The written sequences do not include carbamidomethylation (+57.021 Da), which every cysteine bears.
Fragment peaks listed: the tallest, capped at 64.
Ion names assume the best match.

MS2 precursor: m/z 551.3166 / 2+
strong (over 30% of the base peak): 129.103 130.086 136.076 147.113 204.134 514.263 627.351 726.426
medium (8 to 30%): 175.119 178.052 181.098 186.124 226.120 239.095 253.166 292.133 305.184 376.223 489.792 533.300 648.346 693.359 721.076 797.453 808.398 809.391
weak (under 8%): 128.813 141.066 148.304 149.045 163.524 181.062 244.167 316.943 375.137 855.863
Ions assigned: 147.11 [y(1) +K], 204.13 [y(2) +G], 305.18 [y(3) +T], 376.22 [y(4) +A], 514.26 [b(4)], 627.35 [b(5) +L], 726.43 [b(6) +V], 797.45 [b(7) +A], 129.10 [y(1)-H2O], 130.09 [y(1)-NH3], 186.12 [y(2)-H2O], 253.17 [b(2)-NH3]
Call: LREDLVATGK
Confidence in the match: 0.99
Could also be: n/a
Modifications: none; Chemical formula: C47H84N14O16; Calculated mass: 1100.6190 Da; Precursor mass error: -0.3 ppm; Explained intensity: 59%; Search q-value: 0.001; Source protein: Probable asparagine synthetase [glutamine-hydrolyzing] (asns, Q54MB4); Taxon: Dictyostelium discoideum

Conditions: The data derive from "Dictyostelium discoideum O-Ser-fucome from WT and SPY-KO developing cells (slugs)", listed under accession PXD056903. The sample analysed here came from Dictyostelium discoideum. O-fucosylated proteins of Dictyostelium discoideum slugs were captured by immunoprecipitation with anti-O-Ser-fucose antibodies. Wild-type AX3 was compared with a spy knockout lacking the O-fucosyltransferase, using three biological replicates with three technical replicates each. Experimental condition: strain: AX3; genotype: wild type; treatment: immunoprecipitation with anti-O-Ser-fucose antibody; extract: anti-FOS immunoprecipitate. Digest: trypsin. Note that the data were acquired on Q Exactive Plus with HCD fragmentation.